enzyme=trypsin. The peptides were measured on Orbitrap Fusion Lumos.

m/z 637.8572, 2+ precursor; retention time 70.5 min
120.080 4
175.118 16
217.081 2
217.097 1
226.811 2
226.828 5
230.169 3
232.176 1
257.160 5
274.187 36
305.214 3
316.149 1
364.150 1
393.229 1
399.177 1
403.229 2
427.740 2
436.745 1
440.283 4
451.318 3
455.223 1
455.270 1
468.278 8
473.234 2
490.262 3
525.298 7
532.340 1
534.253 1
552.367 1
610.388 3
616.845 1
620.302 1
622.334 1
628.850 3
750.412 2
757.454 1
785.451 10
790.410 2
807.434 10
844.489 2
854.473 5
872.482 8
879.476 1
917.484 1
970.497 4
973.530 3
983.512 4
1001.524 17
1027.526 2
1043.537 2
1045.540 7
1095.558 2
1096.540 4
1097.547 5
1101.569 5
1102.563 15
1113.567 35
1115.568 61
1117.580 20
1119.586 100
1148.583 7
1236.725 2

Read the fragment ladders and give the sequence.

The precursor m/z of 637.8572 at charge 2+ translates to a neutral mass of 1273.700 Da.

The y series is read from the C-terminus and starts from water plus a proton (19.018):
y1 175.118: +156.100 = R
y2 274.187: +99.069 = V
y3 403.229: +129.042 = E
y4 490.262: +87.033 = S
y6 750.412: +260.150 = tentatively F + L/I, order unknown
y7 807.434: +57.022 = G
Remainder from the last y ion to MH+: 467.27 = Y with the terminal +304.21

Take a proton (1.007) as the start and read the b series from the N-terminus:
b1 468.278: +467.271 = Y with the terminal +304.21
b2 525.298: +57.020 = G
b4 785.451: +260.153 = tentatively F + L/I, order unknown
b5 872.482: +87.031 = S
b6 1001.524: +129.042 = E
The gap from the last b ion to the whole peptide (MH+, less water) is 255.17, which corresponds to tentatively R + V, order unknown

That gives [TMTpro]-YG{260.153}SEVR; these steps do not settle the rest.

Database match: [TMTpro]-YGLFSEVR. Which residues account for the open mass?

260.153: LF, 260.152 by calculation
Calculated mass 1273.699 Da; observed 1273.700 Da.

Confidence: 99%
Labelled peaks: imm F = 120.080; y1 = 175.118; y2-NH3 = 257.160; y2 = 274.187; tag ion = 305.214; int(SEV) = 316.149; int(FSE) = 364.150; y3 = 403.229; a1 = 440.283; b1 = 468.278; y4-NH3 = 473.234; y4 = 490.262; b2 = 525.298; a3 = 610.388; y5-NH3 = 620.302; p-H2O++ = 628.850; y6 = 750.412; a4 = 757.454; b4 = 785.451; y7-NH3 = 790.410; y7 = 807.434; a5 = 844.489; b5-H2O = 854.473; b5 = 872.482; a6 = 973.530; b6-H2O = 983.512; b6 = 1001.524